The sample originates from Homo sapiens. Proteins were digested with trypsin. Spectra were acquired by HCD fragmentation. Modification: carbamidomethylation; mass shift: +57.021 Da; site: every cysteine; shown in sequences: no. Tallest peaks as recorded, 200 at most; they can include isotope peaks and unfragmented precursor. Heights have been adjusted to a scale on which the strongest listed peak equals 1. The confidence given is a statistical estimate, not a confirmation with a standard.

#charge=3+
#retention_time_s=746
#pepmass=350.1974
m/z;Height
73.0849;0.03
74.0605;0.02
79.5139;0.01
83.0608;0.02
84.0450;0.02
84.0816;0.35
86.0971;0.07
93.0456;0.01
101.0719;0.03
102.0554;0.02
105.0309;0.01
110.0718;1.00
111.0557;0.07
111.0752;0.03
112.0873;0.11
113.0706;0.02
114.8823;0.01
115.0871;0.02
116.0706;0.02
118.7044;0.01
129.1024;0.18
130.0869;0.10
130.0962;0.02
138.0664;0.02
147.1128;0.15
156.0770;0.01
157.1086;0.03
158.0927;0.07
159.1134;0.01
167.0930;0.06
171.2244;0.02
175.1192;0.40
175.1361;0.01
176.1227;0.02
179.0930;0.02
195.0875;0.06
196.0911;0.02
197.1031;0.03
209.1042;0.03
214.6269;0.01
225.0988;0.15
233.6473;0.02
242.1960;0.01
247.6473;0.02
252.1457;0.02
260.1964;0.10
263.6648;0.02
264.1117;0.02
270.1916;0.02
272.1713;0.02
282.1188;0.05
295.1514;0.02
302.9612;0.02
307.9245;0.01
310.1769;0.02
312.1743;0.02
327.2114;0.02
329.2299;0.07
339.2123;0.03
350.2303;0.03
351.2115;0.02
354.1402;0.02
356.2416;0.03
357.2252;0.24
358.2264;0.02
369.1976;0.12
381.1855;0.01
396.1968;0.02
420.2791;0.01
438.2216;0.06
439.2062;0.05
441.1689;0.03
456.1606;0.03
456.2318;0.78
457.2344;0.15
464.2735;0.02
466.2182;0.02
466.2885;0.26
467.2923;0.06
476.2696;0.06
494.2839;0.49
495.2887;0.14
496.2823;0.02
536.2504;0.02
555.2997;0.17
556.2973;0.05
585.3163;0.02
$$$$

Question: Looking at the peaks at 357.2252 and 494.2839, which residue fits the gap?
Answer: Spacing 137.0587 -> histidine (H), residue mass 137.0589.

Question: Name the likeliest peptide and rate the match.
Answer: RLSHVSGHR [0.99]

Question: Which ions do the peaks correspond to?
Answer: [(86.0971, "L/I immonium"), (110.0718, "H immonium"), (111.0752, "H immonium 13C"), (112.0873, "R-NH3 immonium"), (157.1086, "y1-H2O"), (158.0927, "y1-NH3"), (167.0930, "int. GH-CO"), (175.1192, "y1"), (176.1227, "y1 13C"), (195.0875, "int. GH"), (196.0911, "int. GH 13C"), (197.1031, "int. SH-CO"), (225.0988, "int. SH"), (242.1960, "a2"), (247.6473, "b4++"), (264.1117, "int. SGH-H2O"), (270.1916, "b2"), (282.1188, "int. SGH"), (295.1514, "y2-NH3"), (312.1743, "y2"), (329.2299, "a3"), (339.2123, "b3-H2O"), (357.2252, "b3"), (358.2264, "b3 13C"), (369.1976, "y3"), (381.1855, "int. HVSG"), (438.2216, "y4-H2O"), (439.2062, "y4-NH3"), (456.2318, "y4"), (457.2344, "y4 13C"), (466.2885, "a4"), (467.2923, "a4 13C"), (476.2696, "b4-H2O"), (494.2839, "b4"), (495.2887, "b4 13C"), (555.2997, "y5")]

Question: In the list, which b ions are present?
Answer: b2, b3 and b4.

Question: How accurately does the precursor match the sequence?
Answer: Taking 350.1968 as the calculated m/z, the error equals +1.7 ppm.

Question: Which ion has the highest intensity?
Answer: The peak at m/z 110.0718 comes from H immonium, that is, the immonium ion of histidine.